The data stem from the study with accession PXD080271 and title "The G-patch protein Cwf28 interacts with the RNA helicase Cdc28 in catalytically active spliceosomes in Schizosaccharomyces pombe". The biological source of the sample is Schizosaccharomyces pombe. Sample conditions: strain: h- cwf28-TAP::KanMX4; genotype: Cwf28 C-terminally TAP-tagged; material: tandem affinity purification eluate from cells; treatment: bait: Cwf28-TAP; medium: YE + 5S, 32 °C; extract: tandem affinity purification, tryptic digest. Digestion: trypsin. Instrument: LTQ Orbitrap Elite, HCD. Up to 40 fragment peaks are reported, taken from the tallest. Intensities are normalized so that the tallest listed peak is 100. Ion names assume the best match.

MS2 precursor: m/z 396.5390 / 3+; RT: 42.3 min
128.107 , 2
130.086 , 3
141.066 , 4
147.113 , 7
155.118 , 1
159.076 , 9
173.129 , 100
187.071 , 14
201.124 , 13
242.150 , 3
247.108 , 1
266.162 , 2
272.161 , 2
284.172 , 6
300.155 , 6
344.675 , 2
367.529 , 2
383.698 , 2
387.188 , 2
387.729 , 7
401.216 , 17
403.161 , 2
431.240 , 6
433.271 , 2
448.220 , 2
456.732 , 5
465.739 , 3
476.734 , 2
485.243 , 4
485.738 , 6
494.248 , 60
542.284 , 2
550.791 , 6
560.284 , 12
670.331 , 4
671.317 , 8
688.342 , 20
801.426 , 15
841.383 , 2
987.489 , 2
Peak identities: y1 +K at 147.11, y2 +H at 284.17, y3 +F at 431.24, y4 +E at 560.28, y5 +Q at 688.34, y5++ at 344.68, y6 +I at 801.43, y6++ at 401.22, y7++ +E at 465.74, y8 +G at 987.49, y8++ at 494.25, y9++ +L at 550.79, y9+++ at 367.53, b2 +SL at 201.12, b4 +GE at 387.19, y1-NH3 at 130.09, y2-H2O at 266.16, y5-H2O at 670.33, y5-NH3 at 671.32, y7-H2O++ at 456.73, y8-H2O++ at 485.24, y8-NH3++ at 485.74, a2 at 173.13, int GE-CO at 159.08, int GE at 187.07, int IQ at 242.15, int LGE at 300.16
Shortlist:
  SLGEIQEFHK - almost certain, 99%
Molecular formula: C53H82N14O17
Calculated mass: 1186.5982 Da
Mass error: -2.6 ppm
Share of listed intensity explained: 92%
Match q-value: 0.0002
Source protein: Pre-mRNA-splicing factor sap61 (sap61, O59706)
Species: Schizosaccharomyces pombe
Observed mass: 1186.595 Da